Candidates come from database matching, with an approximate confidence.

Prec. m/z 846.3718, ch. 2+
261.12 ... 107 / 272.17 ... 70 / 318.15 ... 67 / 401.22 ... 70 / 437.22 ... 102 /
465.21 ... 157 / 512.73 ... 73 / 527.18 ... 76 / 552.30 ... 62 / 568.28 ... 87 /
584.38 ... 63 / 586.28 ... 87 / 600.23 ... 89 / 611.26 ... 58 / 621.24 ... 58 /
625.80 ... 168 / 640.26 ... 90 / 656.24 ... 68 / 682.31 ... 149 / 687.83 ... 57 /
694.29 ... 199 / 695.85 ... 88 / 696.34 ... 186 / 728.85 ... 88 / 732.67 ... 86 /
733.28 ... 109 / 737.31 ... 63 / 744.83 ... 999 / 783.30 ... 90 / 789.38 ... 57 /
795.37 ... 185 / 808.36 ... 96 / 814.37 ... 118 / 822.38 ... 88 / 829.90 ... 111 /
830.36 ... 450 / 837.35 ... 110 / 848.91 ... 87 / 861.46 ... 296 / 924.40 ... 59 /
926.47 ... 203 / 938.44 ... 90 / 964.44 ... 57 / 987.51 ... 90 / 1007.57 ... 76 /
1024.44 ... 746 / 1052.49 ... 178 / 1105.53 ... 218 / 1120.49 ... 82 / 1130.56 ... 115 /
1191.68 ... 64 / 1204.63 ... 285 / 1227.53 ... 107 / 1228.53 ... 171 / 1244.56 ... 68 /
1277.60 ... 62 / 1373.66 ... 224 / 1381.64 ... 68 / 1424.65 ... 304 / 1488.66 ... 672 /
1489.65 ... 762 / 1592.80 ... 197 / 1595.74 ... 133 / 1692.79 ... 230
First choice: M[+15.9949]YTDIQEPM[+15.9949]FSAAR
Est. probability: 90%
Mods: oxidation on M1 and oxidation on M9 | Formula: C72H110N18O25S2 | Theoretical neutral mass: 1690.7331 Da | Mass error: -2.4 ppm | Bond coverage: 4 of 13 | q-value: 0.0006 | Source protein: Ubiquilin-4 (UBQLN4, Q9NRR5) | Protein positions: 285-298 | Species: Homo sapiens | Measured neutral mass: 1690.729 Da | Order taken from the database: M1-Y2, T3-D4, Q6-E7, P8-R14
Interpreted peaks:
  795.37 y7
  1052.49 y9 +QE
  1381.64 y12 +TDI
  527.18 b4
  640.26 b5 +I
  814.37 parent-CH4SO++

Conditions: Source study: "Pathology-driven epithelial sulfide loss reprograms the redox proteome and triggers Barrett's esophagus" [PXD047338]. The specimen is from Homo sapiens. Conditions of this sample: material: esophageal biopsy. Proteolytic enzyme: trypsin. Instrument: timsTOF Pro 2.